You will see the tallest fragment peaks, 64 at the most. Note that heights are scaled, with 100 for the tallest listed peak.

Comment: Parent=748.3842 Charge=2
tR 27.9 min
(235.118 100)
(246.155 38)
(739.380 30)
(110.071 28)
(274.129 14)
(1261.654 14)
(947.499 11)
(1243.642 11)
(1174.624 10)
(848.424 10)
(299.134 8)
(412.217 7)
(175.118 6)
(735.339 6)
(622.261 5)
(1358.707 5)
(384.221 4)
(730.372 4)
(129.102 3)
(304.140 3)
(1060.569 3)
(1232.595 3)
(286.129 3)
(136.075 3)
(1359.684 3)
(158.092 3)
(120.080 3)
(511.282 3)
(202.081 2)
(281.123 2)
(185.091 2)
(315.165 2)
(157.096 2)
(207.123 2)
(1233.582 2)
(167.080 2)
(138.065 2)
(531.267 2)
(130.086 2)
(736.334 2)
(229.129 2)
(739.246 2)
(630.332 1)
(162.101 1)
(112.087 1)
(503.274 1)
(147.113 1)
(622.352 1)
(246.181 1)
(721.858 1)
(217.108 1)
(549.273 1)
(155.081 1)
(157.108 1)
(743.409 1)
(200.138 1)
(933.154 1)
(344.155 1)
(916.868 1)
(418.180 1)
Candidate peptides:
1. HPSNIVLLTC[Carbamidomethyl]DAR	high
Mods: carbamidomethylation on C10 | Calculated monoisotopic mass: 1494.7613 Da | Precursor error: -5.0 ppm | Explained intensity: 85% | Bonds covered: 10 of 12 | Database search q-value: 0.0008 | Source protein: Phosphoenolpyruvate carboxykinase (ATP) (DASC09_025290, A0AAV5QL92) | Position in protein: 345-357
Labelled peaks: 110.071 [immonium H]; 112.087 [immonium R-NH3]; 157.096 [int PS-CO]; 157.108 [y1-H2O+]; 158.092 [y1-NH3+]; 167.080 [int PS-H2O]; 175.118 [y1+]; 185.091 [int PS]; 202.081 [int SN]; 207.123 [a2+]; 217.108 [b2-H2O+]; 229.129 [y2-NH3+]; 235.118 [b2+]; 246.155 [y2+]; 281.123 [int PSN-H2O]; 299.134 [int PSN]; 304.140 [b3-H2O+]; 315.165 [int SNI]; 344.155 [y3-NH3+]; 412.217 [int PSNI]; 418.180 [b4-H2O+]; 531.267 [b5-H2O+]; 549.273 [b5+]; 622.261 [y5+]; 630.332 [b6-H2O+]; 735.339 [y6+]; 739.380 [precursor-H2O++]; 743.409 [b7-H2O+]; 848.424 [y7+]; 947.499 [y8+]; 1060.569 [y9+]; 1174.624 [y10+]; 1232.595 [b11-H2O+]; 1233.582 [b11-NH3+]; 1243.642 [y11-H2O+]; 1261.654 [y11+]; 1358.707 [y12+]

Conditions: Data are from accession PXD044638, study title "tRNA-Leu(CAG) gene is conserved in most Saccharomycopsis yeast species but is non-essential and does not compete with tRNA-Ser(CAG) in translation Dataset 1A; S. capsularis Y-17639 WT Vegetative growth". The sample comes from Saccharomycopsis capsularis. Sample conditions: strain: NRRL Y-17639; genotype: wild type; material: cells; medium: YPD agar; time: vegetative growth, 3 days. Cleavage enzyme: trypsin. Acquisition: HCD on Q Exactive.